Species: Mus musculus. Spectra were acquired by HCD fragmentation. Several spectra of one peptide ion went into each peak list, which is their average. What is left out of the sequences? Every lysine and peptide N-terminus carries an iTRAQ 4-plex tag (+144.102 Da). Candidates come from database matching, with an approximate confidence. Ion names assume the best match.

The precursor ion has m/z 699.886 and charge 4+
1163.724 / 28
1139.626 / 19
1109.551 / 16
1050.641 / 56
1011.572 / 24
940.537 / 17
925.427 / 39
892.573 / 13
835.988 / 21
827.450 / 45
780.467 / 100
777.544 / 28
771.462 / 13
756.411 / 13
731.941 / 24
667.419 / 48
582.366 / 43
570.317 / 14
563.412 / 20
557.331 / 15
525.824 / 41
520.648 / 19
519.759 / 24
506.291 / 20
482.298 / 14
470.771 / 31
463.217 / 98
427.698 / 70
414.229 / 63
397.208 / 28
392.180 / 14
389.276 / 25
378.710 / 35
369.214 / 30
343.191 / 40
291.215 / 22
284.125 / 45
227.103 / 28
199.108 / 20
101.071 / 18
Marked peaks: {"y1+": 291.22, "y2+": 563.41, "y4+": 777.54, "y4++": 389.28, "y5+": 892.57, "y7+": 1050.64, "y7++": 525.82, "y8+": 1163.72, "y8++": 582.37, "y10++": 667.42, "y11++": 731.94, "y12++": 780.47, "y12+++": 520.65, "b5++": 392.18, "b6++": 427.70, "b7+": 925.43, "b7++": 463.22, "b8++": 519.76, "b9+": 1109.55, "y12-H2O++": 771.46, "y13-NH3++": 835.99, "b5-H3PO4++": 343.19, "b6-H3PO4+": 756.41, "b6-H3PO4++": 378.71, "b7-H3PO4+": 827.45, "b7-H3PO4++": 414.23, "b8-H3PO4+": 940.54, "b8-H3PO4++": 470.77, "b9-H3PO4+": 1011.57, "b9-H3PO4++": 506.29, "b10-H3PO4+": 1139.63, "b10-H3PO4++": 570.32, "internal PE-CO": 199.11, "internal PE": 227.10, "internal PEG": 284.13, "internal PEGL": 397.21, "immonium Q": 101.07}
Sequence: RSVS[+79.9663]EAALAQPEGLLGTDTLKK
Confidence in the match: medium
Could also be: RS[+79.9663]VSEAALAQPEGLLGTDTLKK - very low
Positional isomers that this scan does not fully resolve.
Species: Mus musculus